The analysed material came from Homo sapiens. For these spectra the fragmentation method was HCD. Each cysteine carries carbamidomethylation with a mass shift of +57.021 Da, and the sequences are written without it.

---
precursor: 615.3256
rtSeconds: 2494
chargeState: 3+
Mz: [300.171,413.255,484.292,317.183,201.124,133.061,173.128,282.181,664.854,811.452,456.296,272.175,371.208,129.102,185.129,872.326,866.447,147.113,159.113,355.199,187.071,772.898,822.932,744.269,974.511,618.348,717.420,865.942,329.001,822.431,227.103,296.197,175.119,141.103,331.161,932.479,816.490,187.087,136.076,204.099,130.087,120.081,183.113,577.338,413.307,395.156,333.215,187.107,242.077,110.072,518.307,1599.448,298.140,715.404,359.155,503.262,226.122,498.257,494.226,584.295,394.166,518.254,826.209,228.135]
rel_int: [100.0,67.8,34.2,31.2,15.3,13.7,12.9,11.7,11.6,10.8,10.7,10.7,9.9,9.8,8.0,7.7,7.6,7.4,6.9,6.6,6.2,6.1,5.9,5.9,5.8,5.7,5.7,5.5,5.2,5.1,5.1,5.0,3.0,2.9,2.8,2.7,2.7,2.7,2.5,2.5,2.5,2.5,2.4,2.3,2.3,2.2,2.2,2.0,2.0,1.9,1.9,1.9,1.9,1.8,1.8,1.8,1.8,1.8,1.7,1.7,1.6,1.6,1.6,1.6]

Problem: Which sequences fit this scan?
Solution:
* ISVTDPEKYPHMLSVK | 99%

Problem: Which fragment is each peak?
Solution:
y1 147.11
y3 333.22
y5 577.34
y7 811.45
y8 974.51
y11 2+ 664.85
y13 2+ 772.90
y14 2+ 822.43
y15 2+ 865.94
b2 201.12
y1-H2O 129.10
y1-NH3 130.09
b2-H2O 183.11
b3-H2O 282.18
b5-H2O 498.26
a2 173.13
internal PEK 355.20
immonium H 110.07
immonium Y 136.08
y14 2+ isotope 822.93
y15 2+ isotope 866.45

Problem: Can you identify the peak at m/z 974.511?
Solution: Ion y8 is the peak at m/z 974.511: the last 8 residues (YPHMLSVK), charge 1+.

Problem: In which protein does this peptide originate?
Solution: U6 snRNA-associated Sm-like protein LSm2 (LSM2, Q9Y333), residues 43 to 58.

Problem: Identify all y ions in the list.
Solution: y1, y3, y5, y7, y8, y11, y13, y14 and y15.

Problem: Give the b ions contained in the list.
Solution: b2.